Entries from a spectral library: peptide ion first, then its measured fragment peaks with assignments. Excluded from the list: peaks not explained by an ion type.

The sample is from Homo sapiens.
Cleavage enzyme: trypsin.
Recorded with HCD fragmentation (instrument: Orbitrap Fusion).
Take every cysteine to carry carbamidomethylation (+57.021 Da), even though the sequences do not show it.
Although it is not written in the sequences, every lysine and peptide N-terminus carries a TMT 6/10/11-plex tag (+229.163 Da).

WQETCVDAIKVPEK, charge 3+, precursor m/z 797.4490
230.170 100 tag ion
376.275 29 y1
388.254 7 a1
416.249 16 b1
505.318 3 y2
529.849 9 y5++
542.385 6 int. AIK
544.304 11 b2
586.399 6 y6++
602.369 73 y3
621.911 26 y7++
641.453 5 int. AIKV
645.359 4 a3
673.343 15 b3
701.437 21 y4
774.401 7 b4
791.778 4 prec-NH3+++
845.453 29 b10++
859.499 4 y11++
894.990 13 b11++
906.435 4 a5
924.017 4 y12++
934.420 10 b5
1033.505 4 b6
1058.698 5 y5
1148.526 30 b7
1219.554 13 b8
1242.813 4 y7
1332.653 13 b9
ID confidence: almost certain, 99%

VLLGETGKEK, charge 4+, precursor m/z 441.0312
230.170 53 tag ion
301.244 7 a1
329.238 32 b1
376.276 100 y1
414.326 3 a2
460.302 30 y4++
487.309 4 y2-H2O
505.316 6 y2
510.825 22 y5++
555.405 10 b3
594.852 10 y7-H2O++
603.856 12 y7++
612.427 10 b4
ID confidence: almost certain, 99%